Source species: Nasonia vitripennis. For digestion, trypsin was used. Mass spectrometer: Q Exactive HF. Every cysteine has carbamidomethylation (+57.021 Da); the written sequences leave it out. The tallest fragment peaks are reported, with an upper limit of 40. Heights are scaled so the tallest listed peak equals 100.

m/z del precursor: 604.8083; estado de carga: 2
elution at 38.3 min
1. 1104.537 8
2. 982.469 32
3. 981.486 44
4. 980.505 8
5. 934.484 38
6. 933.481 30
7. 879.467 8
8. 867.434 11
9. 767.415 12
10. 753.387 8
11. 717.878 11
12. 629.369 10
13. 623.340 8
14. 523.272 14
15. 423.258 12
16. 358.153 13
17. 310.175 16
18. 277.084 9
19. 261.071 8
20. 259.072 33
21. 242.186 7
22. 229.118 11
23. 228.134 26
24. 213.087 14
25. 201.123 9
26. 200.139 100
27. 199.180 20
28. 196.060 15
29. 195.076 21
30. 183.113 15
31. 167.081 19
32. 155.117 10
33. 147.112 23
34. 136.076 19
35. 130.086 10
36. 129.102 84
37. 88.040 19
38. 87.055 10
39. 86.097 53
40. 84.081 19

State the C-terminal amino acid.
That is lysine (K).

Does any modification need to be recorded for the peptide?
No, none to report.

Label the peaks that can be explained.
84.081: imm. K-NH3; 86.097: imm. L/I; 87.055: a_1; 129.102: y_1-H2O; 130.086: y_1-NH3; 136.076: imm. Y; 147.112: y_1; 200.139: a_2; 228.134: b_2; 310.175: y_2; 423.258: y_3; 753.387: y_6; 867.434: y_7; 981.486: y_8

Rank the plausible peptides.
NINNCGIIYK (99%)

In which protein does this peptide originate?
Vitellogenin domain-containing protein (A0A7M7G6M5), residues 1006 to 1015.

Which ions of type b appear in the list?
b2.

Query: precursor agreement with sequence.
Taking 604.8082 as the calculated m/z, the error equals +0.1 ppm.

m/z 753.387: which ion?
The peak at m/z 753.387 belongs to y_6, i.e. the last 6 residues (CGIIYK), charge 1+.